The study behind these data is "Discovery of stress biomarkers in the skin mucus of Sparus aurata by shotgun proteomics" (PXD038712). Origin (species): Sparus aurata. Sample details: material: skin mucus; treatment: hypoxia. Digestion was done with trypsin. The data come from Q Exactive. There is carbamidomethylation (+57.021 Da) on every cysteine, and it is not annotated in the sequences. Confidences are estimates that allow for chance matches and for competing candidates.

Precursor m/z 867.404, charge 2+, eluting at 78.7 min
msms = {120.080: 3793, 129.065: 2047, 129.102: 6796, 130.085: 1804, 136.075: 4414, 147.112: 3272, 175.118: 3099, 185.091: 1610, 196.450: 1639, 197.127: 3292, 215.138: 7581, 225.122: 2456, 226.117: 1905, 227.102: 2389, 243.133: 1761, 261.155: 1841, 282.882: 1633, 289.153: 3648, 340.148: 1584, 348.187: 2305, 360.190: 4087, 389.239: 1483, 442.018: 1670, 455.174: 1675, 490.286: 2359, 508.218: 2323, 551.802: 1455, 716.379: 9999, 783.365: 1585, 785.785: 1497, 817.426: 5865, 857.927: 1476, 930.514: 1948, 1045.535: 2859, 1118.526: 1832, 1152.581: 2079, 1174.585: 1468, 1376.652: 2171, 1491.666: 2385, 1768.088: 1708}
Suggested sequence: EIDDSEDITPETLEK
Reliability: very high, 99%
Other possibilities: none close
Formula: C72H116N16O33 | Calculated monoisotopic mass: 1732.7891 Da | Matched intensity: 54% | Backbone bonds with an ion: 10 of 14 | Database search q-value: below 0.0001 | Protein: Sterile alpha motif domain-containing protein 9-like (LOC115590502, A0A671XD47) | Measured neutral mass: 1732.793 Da
Fragment matches: y(1)-H2O = 129.102, y(1)-NH3 = 130.085, y(1) = 147.112, a(2) = 215.138, b(2)-H2O = 225.122, PE internal = 227.102, b(2) = 243.133, b(3)-H2O = 340.148, y(3) = 389.239, b(4)-H2O = 455.174, y(4) = 490.286, y(6) = 716.379, y(7) = 817.426, y(8) = 930.514, y(9) = 1045.535, y(10) = 1174.585, y(12) = 1376.652, y(13) = 1491.666